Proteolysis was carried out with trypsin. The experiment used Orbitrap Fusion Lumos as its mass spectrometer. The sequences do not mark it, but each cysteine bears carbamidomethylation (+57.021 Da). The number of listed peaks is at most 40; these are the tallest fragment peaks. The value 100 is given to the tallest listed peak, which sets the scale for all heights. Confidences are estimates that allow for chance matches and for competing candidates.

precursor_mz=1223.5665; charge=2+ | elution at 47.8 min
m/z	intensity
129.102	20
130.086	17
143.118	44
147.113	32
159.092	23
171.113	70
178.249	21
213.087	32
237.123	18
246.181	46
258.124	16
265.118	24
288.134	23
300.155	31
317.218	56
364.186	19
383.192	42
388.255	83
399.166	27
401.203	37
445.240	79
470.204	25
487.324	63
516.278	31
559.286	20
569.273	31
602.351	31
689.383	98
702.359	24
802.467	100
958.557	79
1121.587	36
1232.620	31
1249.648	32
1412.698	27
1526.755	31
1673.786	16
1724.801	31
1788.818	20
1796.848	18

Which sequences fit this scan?
AVETWADM(ox)NYQM(diox)GVLSDVAAVK
Confidence: 90%

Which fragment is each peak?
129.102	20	y1-H2O
130.086	17	y1-NH3
143.118	44	a2
147.113	32	y1
159.092	23	imm. W
171.113	70	b2
178.249	21	unassigned
213.087	32	unassigned
237.123	18	unassigned
246.181	46	y2
258.124	16	internal WA
265.118	24	unassigned
288.134	23	internal TW
300.155	31	b3
317.218	56	y3
364.186	19	unassigned
383.192	42	b4-H2O
388.255	83	y4
399.166	27	unassigned
401.203	37	b4
445.240	79	unassigned
470.204	25	unassigned
487.324	63	y5
516.278	31	unassigned
559.286	20	unassigned
569.273	31	b5-H2O
602.351	31	y6
689.383	98	y7
702.359	24	unassigned
802.467	100	y8
958.557	79	y10
1121.587	36	y11
1232.620	31	y12-NH3
1249.648	32	y12
1412.698	27	y13
1526.755	31	y14
1673.786	16	y15
1724.801	31	unassigned
1788.818	20	y16
1796.848	18	unassigned

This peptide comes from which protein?
Zinc metalloprotease (rseP, A0A2D3LJ15), residues 260 to 281 (shared; other genes: 2).

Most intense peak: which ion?
The ion observed at m/z 802.467 is y8. It represents the last 8 residues (LSDVAAVK), charge 1+.

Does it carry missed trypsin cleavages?
The peptide contains none.